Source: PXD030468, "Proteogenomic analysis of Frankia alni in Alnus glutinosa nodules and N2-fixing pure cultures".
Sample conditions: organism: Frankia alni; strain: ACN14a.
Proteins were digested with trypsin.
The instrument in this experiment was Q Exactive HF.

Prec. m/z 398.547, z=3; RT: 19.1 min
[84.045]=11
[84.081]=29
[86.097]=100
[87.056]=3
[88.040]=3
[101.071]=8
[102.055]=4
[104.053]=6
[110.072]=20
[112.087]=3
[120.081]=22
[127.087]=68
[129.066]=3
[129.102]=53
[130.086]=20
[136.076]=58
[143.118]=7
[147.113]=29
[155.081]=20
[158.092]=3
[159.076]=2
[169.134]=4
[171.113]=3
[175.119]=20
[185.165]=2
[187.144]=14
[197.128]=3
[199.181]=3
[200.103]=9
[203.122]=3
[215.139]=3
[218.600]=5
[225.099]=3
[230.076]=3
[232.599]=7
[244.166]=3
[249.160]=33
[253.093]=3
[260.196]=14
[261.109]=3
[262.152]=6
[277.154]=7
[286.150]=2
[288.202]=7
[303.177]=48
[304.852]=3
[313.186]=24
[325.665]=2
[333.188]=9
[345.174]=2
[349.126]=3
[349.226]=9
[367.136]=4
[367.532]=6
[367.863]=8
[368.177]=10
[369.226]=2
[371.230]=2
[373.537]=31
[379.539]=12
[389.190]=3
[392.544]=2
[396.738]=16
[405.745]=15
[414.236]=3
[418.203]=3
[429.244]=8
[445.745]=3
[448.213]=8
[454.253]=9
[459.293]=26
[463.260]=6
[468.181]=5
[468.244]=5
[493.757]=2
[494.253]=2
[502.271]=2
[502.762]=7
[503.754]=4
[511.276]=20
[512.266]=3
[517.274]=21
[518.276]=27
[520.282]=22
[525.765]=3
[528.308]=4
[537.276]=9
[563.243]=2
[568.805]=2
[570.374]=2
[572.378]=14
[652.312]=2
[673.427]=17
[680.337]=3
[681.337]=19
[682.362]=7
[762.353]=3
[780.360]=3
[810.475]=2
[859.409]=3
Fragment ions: 147.113 y1; 260.196 y2; 459.293 y4; 572.378 y5; 673.427 y6; 810.475 y7; 405.745 y7 2+; 463.260 y8 2+; 520.282 y9 2+; 568.805 y10 2+; 379.539 y10 3+; 155.081 b2; 261.109 b5 2+; 368.177 b7 2+; 129.102 y1-H2O; 130.086 y1-NH3; 371.230 y3-NH3; 396.738 y7-H2O 2+; 454.253 y8-H2O 2+; 511.276 y9-H2O 2+; 127.087 a2; 392.544 precursor-H2O 3+; 313.186 IAQ internal; 367.136 NDH internal; 414.236 TIAQ internal; 468.181 NDHT internal; 84.045 imm. Q-NH3; 84.081 imm. K-NH3; 86.097 imm. L/I; 87.056 imm. N; 88.040 imm. D; 101.071 imm. Q; 110.072 imm. H
Hits:
* GPNDHTIAQIK (confidence 99%)
Bond coverage: 9 of 10
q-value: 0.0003